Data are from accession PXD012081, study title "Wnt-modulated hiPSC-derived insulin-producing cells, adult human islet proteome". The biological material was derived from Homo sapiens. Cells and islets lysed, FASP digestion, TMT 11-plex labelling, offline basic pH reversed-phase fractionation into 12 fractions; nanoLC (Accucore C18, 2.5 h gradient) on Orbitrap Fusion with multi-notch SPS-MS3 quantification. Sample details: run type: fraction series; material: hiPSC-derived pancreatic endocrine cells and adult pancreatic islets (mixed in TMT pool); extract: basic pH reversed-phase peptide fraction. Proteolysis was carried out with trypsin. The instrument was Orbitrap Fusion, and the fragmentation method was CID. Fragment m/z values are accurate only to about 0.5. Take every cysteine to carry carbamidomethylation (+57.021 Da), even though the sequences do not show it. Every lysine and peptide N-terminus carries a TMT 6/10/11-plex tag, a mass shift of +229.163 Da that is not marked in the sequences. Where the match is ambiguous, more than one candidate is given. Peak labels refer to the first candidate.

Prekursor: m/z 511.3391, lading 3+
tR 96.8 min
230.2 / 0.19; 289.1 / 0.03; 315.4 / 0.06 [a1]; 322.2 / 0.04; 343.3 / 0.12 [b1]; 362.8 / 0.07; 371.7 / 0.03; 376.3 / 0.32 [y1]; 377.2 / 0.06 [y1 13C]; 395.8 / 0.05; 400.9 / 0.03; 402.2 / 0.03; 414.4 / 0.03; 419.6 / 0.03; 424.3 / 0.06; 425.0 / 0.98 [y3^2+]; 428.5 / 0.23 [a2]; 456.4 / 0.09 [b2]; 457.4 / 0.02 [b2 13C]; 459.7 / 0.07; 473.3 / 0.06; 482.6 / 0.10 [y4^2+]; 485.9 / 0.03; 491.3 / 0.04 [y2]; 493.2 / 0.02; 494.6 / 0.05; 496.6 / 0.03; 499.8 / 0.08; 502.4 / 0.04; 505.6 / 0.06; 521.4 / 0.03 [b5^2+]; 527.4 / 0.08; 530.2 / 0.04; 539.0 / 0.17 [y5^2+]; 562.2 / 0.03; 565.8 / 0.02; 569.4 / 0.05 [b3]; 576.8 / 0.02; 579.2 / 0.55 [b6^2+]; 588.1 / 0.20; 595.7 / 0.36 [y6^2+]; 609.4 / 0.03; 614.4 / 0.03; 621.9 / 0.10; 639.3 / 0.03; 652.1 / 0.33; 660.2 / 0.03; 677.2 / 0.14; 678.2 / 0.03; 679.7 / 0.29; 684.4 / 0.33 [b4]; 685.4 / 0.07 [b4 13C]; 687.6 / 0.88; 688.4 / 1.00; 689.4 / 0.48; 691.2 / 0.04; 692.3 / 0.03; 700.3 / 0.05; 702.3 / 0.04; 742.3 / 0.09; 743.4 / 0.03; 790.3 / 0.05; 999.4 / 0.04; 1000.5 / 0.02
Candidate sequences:
1) LILDKDK (prob. 99%)
Chemical formula: C62[13C]12H129N12[15N]3O18; Theoretical neutral mass: 1530.9954 Da; Bonds covered: 6 of 6; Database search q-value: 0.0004; From protein: Unconventional myosin-Va (MYO5A, Q9Y4I1); Location: 734-740; Species: Homo sapiens; Observed mass: 1530.995 Da; Stretches of unproven order: none